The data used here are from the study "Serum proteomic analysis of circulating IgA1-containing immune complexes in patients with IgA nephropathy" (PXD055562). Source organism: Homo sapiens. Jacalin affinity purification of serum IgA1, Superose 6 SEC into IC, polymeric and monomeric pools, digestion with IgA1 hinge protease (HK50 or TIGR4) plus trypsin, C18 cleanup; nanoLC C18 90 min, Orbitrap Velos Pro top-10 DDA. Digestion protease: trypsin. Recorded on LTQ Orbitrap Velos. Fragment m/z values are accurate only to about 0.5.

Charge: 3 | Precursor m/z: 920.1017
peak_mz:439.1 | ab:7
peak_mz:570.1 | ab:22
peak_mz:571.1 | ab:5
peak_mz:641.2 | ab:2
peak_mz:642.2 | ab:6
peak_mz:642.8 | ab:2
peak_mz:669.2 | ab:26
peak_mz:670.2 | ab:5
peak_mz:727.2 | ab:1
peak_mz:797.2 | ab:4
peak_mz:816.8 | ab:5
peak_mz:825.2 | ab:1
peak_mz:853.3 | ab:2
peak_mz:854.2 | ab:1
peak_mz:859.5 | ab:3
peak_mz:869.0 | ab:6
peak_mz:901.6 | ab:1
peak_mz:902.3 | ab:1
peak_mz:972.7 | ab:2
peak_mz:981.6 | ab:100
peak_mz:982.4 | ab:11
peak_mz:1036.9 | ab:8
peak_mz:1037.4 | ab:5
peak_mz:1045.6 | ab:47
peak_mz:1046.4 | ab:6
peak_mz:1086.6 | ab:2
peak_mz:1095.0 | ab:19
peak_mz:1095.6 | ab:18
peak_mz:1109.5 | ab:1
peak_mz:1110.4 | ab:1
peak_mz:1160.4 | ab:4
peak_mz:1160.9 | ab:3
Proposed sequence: [Gln->pyro-Glu]-QAQQMVQPQSPVAVSQSKPGCYDNGK
How sure: probable
PTMs: cyclisation to pyroglutamate on the N-terminus | Mass error: -0.6 ppm | Explained intensity: 81% | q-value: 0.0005
Annotation:
439.1	b4
570.1	b5
571.1	b5 isotope
642.2	y12^2+
669.2	b6
670.2	b6 isotope
797.2	b7
853.3	y8
854.2	y8 isotope
859.5	y24^3+
869.0	y17^2+
981.6	y19^2+
1036.9	y20-17^2+ or y20-18^2+
1045.6	y20^2+
1095.0	y21^2+
1109.5	b10
1110.4	b10 isotope
1160.4	y22^2+